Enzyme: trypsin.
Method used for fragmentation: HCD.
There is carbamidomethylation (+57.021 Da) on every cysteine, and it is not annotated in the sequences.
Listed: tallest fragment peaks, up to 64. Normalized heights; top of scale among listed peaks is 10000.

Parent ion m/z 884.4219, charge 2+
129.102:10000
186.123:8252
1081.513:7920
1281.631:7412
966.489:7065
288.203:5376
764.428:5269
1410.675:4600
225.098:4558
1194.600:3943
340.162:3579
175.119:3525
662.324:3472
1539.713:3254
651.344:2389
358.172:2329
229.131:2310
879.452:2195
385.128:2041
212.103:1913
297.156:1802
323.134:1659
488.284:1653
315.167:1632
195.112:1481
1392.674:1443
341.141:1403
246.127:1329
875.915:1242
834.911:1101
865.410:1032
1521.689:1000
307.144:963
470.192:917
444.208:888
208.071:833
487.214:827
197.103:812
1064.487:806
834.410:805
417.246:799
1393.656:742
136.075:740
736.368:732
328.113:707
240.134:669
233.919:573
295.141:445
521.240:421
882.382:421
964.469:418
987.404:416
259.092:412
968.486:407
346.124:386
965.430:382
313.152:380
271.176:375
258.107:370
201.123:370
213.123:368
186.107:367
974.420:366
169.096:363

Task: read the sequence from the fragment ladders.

Neutral precursor mass: 1766.829 Da, from m/z 884.4219 at charge 2+.

y ions in order from the C-terminus, measured from water plus a proton (19.018):
y1 175.119: +156.101 = R
y2 288.203: +113.084 = L/I
y3 417.246: +129.043 = E
y4 488.284: +71.038 = A
y5 651.344: +163.060 = Y
y6 764.428: +113.084 = L/I
y7 879.452: +115.024 = D
y8 966.489: +87.037 = S
y9 1081.513: +115.024 = D
y10 1194.600: +113.087 = L/I
y11 1281.631: +87.031 = S
y12 1410.675: +129.044 = E
y13 1539.713: +129.038 = E
MH+ - last y ion: 228.12 = possibly D + L/I, or E + V (order not shown)

b ions in order from the N-terminus, measured from a proton (1.007):
b2 229.131: +228.124 = possibly D + L/I, or E + V (order not shown)
b3 358.172: +129.041 = E
b4 487.214: +129.042 = E

That gives (228.124 Da)EESLDSDLYAELR; these steps do not settle the rest. Any L could be I.

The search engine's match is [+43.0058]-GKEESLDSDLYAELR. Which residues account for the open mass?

Gap 228.124 -> [+43.0058]-GK (228.122)
Its calculated mass is 1766.832 Da, and the precursor gives 1766.829.

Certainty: firm
Interpreted peaks: 175.119 = y1, 288.203 = y2, 417.246 = y3, 488.284 = y4, 651.344 = y5, 764.428 = y6, 879.452 = y7, 966.489 = y8, 1081.513 = y9, 1194.600 = y10, 1281.631 = y11, 1410.675 = y12, 1539.713 = y13, 834.410 = y14^2, 229.131 = b2, 358.172 = b3, 487.214 = b4, 271.176 = y2-NH3, 1064.487 = y9-NH3, 1392.674 = y12-H2O, 1393.656 = y12-NH3, 212.103 = b2-NH3, 340.162 = b3-H2O, 470.192 = b4-NH3, 875.915 = precursor-NH3^2, 201.123 = int. SL, 259.092 = int. EE, 328.113 = int. EES-H2O, 346.124 = int. EES, 136.075 = imm(Y), 834.911 = y14^2 M+1